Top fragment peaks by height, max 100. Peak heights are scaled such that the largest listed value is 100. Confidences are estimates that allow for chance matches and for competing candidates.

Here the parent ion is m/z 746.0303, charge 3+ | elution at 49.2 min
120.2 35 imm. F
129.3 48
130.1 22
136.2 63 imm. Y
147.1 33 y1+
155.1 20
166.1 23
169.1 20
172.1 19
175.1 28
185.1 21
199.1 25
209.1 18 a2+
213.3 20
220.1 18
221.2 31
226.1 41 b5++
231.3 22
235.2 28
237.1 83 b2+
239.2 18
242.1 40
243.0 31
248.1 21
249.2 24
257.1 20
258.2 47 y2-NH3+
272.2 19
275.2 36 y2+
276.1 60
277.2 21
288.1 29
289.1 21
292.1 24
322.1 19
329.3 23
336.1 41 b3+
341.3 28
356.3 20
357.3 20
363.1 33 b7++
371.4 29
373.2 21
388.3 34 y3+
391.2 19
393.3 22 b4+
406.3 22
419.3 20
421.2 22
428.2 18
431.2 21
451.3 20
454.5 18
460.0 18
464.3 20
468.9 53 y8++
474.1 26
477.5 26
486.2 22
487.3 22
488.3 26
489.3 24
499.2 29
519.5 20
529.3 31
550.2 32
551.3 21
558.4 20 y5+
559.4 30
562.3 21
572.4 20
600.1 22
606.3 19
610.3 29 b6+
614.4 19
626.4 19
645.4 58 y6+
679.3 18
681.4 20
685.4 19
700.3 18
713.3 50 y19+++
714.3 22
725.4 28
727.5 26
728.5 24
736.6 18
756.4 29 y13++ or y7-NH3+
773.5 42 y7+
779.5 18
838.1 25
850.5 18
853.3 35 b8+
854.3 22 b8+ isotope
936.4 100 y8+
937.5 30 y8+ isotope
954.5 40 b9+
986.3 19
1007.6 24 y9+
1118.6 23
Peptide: VHVGGC[+57.0215]DQTFQAYQSGLLQK, 0.99
Elemental formula: C97H150N28O31S | Precursor error: -2.3 ppm | Intensity explained: 37% | Bonds covered: 17 of 19 | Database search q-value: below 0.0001 | From protein: Thioredoxin reductase 3 (TXNRD3, Q86VQ6) | Protein's organism: Homo sapiens | Neutral mass: 2235.069 Da | Residues whose order the peaks leave open: F10-Q11, G16-L17

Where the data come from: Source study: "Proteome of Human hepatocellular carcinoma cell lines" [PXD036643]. Sample from Homo sapiens. Experimental condition: run type: fraction series; strain: HCCLM3; material: cultured cells; health: hepatocellular carcinoma; medium: DMEM with 10% fetal bovine serum; extract: whole-cell lysate tryptic peptides, high-pH reversed-phase fractionated; fraction: 5. The protein sample was treated with trypsin for digestion. Instrument used: Q Exactive HF. Fragmentation used: HCD. Fragment masses are of low resolution, good to about 0.5 m/z.